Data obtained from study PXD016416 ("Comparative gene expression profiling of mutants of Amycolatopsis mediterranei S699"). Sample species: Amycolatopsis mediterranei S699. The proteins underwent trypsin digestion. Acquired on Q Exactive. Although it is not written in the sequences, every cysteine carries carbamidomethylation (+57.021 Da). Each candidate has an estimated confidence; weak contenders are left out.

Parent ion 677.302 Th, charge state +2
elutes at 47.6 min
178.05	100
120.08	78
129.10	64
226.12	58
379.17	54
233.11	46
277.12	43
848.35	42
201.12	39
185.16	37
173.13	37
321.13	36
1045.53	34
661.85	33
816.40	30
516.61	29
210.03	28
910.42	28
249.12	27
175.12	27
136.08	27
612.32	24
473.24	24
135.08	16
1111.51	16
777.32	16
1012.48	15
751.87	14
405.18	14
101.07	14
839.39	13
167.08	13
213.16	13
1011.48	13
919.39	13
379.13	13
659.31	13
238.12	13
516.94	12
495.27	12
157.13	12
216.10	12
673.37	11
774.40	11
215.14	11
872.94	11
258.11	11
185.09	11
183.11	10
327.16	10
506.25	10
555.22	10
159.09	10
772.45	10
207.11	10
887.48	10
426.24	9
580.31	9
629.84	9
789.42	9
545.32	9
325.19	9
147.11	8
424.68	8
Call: FEQEGWAATTVD (confident)
Mods: none | Chemical formula: C60H84N14O22 | Intensity explained: 22% | Bond coverage: 6 of 11 | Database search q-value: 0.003 | Taxon: Amycolatopsis mediterranei | Measured neutral mass: 1352.589 Da | Termini: one end was not made by the enzyme
Marked peaks: 233.11 is y2, 506.25 is y5, 277.12 is b2, 405.18 is b3, 777.32 is b6, 848.35 is b7, 919.39 is b8, 249.12 is a2, 101.07 is immonium Q, 120.08 is immonium F, 159.09 is immonium W